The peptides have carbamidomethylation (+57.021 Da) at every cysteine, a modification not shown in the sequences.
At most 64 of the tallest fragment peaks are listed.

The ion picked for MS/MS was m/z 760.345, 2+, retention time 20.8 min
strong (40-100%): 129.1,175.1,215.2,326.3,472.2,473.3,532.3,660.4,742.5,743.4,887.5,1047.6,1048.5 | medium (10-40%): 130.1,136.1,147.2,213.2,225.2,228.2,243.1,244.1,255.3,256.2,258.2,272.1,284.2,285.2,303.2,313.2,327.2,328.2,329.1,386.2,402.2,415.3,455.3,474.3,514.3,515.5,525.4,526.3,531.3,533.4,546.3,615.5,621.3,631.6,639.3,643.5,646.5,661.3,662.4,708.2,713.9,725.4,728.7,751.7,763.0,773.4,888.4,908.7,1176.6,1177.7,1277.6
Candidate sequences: {"ELTECNINNEQR": "99%"}
Modified residues: only the fixed ones
Molecular formula: C59H98N20O25S
Monoisotopic mass: 1518.6733 Da
Explained intensity: 44%
Protein: Peptidase S1 domain-containing protein (A0A913XGS0)
Protein's organism: Exaiptasia diaphana
Precursor neutral mass: 1518.675 Da
Peaks accounted for: {"660.4": "y5", "1047.6": "y8", "473.3": "b4", "215.2": "a2", "887.5": "y7", "175.1": "y1", "1048.5": "y8 13C", "326.3": "b3-H2O", "773.4": "y6", "243.1": "b2", "661.3": "y5 13C", "415.3": "y3-NH3", "303.2": "y2", "1176.6": "y9", "225.2": "b2-H2O", "1277.6": "y10", "888.4": "y7 13C", "285.2": "y2-H2O", "455.3": "b4-H2O", "474.3": "b4 13C", "1177.7": "y9 13C", "546.3": "y4", "751.7": "precursor-H2O++", "639.3": "y10++"}

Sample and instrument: This one is from Exaiptasia diaphana. The study asks how the identity of the dinoflagellate symbiont (native Breviolum minutum versus non-native Symbiodinium microadriaticum or Durusdinium trenchii) shapes the host proteome and metabolome response of the anemone Aiptasia to heat stress. Inoculated anemones were kept at control temperature or ramped to 32 °C, with 5 replicate jars per symbiont and temperature, and the host fraction was analysed. Experimental condition: material: host tissue fraction (symbionts removed). Protein cleavage by trypsin. The peptide ions were fragmented by HCD; the mass spectrometer was Orbitrap Fusion Lumos. MS2 resolution: low (0.5 m/z tolerance).